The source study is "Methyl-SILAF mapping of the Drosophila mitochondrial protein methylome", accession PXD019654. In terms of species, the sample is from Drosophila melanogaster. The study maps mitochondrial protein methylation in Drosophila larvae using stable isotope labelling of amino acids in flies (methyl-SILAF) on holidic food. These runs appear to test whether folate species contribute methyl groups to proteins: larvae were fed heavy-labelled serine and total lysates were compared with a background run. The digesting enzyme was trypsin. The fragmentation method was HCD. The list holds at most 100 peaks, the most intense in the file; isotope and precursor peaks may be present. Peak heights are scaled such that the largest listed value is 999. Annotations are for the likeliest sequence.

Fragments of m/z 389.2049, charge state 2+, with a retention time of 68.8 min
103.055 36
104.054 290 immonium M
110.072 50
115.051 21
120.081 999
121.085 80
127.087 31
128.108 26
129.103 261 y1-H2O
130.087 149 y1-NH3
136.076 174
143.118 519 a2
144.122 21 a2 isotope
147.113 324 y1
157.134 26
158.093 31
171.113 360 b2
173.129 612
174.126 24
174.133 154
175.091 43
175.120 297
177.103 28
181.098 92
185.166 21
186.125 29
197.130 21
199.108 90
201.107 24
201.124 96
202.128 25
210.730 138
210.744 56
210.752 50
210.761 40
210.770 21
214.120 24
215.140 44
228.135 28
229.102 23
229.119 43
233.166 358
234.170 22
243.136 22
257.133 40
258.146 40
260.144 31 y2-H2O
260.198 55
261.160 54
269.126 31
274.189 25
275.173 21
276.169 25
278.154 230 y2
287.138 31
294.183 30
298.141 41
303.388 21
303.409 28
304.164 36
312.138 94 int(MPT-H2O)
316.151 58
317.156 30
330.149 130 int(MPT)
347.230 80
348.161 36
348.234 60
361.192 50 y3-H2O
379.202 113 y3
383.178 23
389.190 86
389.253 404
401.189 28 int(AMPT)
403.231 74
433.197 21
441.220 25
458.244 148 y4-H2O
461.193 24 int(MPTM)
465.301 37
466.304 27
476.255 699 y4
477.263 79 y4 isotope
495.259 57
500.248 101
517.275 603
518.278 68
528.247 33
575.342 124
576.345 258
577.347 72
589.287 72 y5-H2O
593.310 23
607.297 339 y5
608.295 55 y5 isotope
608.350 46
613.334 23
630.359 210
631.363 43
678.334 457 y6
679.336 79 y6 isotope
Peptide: VAMPTMK
Match confidence: 0.99
Modifications: none
Theoretical neutral mass: 776.3925 Da
Error: +3.6 ppm
Bond coverage: 6 of 6
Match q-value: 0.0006
Measured neutral mass: 776.395 Da
Specificity: one end was not made by the enzyme
Order taken from the database: none